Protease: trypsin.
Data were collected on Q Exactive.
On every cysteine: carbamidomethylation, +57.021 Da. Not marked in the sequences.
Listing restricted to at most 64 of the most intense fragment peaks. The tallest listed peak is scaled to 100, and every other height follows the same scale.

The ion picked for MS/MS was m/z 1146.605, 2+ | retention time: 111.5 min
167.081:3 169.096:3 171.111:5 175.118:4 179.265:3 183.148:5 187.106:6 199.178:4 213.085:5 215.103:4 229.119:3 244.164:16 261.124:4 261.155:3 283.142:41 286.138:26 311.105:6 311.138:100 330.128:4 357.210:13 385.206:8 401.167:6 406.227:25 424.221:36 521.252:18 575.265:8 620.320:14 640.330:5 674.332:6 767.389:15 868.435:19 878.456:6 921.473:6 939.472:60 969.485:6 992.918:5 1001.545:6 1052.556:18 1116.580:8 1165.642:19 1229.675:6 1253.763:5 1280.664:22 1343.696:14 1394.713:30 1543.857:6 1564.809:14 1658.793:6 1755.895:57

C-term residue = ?
Lysine (K)

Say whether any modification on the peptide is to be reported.
Negative.

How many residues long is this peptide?
20 residues.

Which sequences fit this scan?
{"YFILPDSLNLDTLLVDDTPK": "99%"}

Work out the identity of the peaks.
244.164 -> y2 +PK; 575.265 -> y5 +DDT; 674.332 -> y6 +V; 1001.545 -> y9 +TLL; 1116.580 -> y10 +D; 1343.696 -> y12 +NL; 1755.895 -> y16; 878.456 -> y16²⁺; 311.138 -> b2 +YF; 424.221 -> b3 +I; 283.142 -> a2; 187.106 -> internal-VD-CO; 213.085 -> internal-PD; 215.103 -> internal-VD; 229.119 -> internal-LD; 330.128 -> internal-VDD; 640.330 -> internal-PDSLNL